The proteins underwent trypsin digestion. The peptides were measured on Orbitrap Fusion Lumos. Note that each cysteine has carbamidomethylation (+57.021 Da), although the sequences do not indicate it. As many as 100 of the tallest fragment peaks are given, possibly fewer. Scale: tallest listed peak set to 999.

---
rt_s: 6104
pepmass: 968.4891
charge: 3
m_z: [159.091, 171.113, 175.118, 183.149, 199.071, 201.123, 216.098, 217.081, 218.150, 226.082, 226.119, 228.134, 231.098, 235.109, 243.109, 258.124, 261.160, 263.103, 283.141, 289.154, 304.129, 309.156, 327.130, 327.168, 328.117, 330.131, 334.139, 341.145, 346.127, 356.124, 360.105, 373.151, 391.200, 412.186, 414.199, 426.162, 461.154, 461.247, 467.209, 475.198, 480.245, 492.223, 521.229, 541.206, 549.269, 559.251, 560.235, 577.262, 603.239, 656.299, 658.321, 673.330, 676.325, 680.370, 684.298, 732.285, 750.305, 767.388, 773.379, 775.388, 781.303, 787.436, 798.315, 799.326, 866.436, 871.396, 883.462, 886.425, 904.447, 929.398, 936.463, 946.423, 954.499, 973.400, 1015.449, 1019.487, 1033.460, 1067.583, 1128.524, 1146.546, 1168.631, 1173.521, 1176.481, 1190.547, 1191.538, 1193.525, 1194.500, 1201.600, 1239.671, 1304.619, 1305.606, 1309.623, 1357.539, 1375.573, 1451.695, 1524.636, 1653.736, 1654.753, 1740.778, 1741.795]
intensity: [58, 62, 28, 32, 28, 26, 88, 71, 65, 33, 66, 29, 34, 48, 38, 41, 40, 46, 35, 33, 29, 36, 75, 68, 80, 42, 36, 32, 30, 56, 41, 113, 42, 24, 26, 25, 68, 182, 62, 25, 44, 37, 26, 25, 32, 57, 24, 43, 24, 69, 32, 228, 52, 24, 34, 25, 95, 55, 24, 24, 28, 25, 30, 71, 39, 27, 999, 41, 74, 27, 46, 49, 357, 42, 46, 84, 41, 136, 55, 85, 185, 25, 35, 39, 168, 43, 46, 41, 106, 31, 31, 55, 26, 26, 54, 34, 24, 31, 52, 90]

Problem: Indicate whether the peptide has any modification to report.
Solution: No, there is none to report.

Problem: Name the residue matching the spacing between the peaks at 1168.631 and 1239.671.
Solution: The spacing comes out at 71.040. That corresponds to alanine (A), residue mass 71.037.

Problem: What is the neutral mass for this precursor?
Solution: 2902.445 Da, where the mass equals 3 times (m/z − 1.00728).

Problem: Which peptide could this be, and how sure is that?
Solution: FTGSQNDPVSLYLNQATLAPLPDQASR (high, 99%)

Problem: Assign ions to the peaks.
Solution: 175.12 is y1 | 201.12 is internal-SL | 216.10 is internal-SQ | 228.13 is internal-LN | 243.11 is internal-QN | 327.13 is internal-NDP | 341.15 is internal-PDQ | 391.20 is internal-YLN | 412.19 is internal-PDQA | 461.25 is y4 | 521.23 is b5 | 559.25 is y5-NH3 | 656.30 is y6-NH3 | 673.33 is y6 | 750.31 is b7 | 866.44 is y8-NH3 | 883.46 is y8 | 929.40 is b9-NH3 | 946.42 is b9 | 954.50 is y9 | 1015.45 is b10-H2O | 1033.46 is b10 | 1067.58 is y10 | 1128.52 is b11-H2O | 1146.55 is b11 | 1168.63 is y11 | 1239.67 is y12
Further peaks fit a co-eluting peptide: GILGYTEDDVVSSDFIGDNHSSIFDAK/3 at m/z 967.79, with 171.11 is b2 | 218.15 is y2 | 480.25 is y4 | 767.39 is y7 | 904.45 is y8 | 1190.55 is y11